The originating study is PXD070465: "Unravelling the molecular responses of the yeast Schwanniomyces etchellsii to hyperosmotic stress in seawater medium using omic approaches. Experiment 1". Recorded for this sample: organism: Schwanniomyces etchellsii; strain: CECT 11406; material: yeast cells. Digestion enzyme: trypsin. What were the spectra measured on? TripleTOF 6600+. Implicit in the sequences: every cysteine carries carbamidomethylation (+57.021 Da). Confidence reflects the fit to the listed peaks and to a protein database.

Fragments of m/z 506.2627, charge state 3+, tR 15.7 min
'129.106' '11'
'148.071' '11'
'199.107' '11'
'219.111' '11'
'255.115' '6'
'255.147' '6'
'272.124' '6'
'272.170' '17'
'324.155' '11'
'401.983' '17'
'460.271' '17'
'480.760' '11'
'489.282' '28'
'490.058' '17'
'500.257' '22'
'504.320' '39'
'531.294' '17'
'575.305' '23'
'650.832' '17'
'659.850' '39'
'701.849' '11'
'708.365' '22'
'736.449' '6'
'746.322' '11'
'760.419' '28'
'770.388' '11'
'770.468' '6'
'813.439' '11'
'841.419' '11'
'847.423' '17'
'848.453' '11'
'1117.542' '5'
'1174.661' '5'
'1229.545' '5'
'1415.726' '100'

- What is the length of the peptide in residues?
  13 residues long.

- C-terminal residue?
  Arginine, i.e. R.

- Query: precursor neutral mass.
  Multiplying (m/z − 1.00728) by 3 gives a neutral mass of 1515.766 Da.

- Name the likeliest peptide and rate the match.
  1. TPEQTLSGKDVWR - near certain, 99%

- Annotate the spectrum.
  1415.726  y12
659.850  y11^2
760.419  y6
500.257  precursor-H2O^3
708.365  y12^2
460.271  y3
531.294  y9^2
650.832  y11-H2O^2
199.107  b2
480.760  y8^2

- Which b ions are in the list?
  b2.

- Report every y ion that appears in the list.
  y3, y6, y8, y9, y11 and y12.

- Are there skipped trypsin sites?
  The sequence shows 1: after K9.